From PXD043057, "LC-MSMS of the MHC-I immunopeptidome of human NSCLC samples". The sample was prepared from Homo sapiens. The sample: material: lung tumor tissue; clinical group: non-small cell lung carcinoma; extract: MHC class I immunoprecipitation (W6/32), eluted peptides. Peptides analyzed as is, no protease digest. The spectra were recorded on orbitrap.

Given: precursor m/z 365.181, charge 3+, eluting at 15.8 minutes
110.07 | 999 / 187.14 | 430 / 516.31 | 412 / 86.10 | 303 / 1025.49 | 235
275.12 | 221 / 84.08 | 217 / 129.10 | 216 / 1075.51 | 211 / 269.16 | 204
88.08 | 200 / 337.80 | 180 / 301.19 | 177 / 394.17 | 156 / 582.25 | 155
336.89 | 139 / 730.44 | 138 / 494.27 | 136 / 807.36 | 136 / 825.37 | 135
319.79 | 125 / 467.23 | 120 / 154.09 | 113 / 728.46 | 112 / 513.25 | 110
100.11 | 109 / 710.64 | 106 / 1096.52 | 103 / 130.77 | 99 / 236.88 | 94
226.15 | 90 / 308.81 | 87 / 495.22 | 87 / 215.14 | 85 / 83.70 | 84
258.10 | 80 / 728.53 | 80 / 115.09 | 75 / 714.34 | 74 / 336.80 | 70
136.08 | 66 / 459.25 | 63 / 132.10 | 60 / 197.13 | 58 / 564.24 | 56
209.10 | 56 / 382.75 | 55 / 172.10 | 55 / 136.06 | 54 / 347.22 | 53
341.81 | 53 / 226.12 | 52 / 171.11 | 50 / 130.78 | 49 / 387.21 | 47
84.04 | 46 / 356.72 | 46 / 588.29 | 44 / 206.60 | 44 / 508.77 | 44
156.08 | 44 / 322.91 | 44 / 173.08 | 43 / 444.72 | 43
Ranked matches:
1) HHHTSPQHL - very strong
Modifications: none
Formula: C47H68N18O13
Bond coverage: 5 of 8
Stretches of unproven order: T4-S5, P6-Q7
Ions assigned: y1 132.10, y2 269.16, y4 494.27, b2 275.12, b3(2+) 206.60, b7 825.37, b3-H2O 394.17, b4-H2O 495.22, b5-H2O 582.25, b7-H2O 807.36, Imm-Q-NH3 84.04, Imm-L/I 86.10, Imm-H 110.07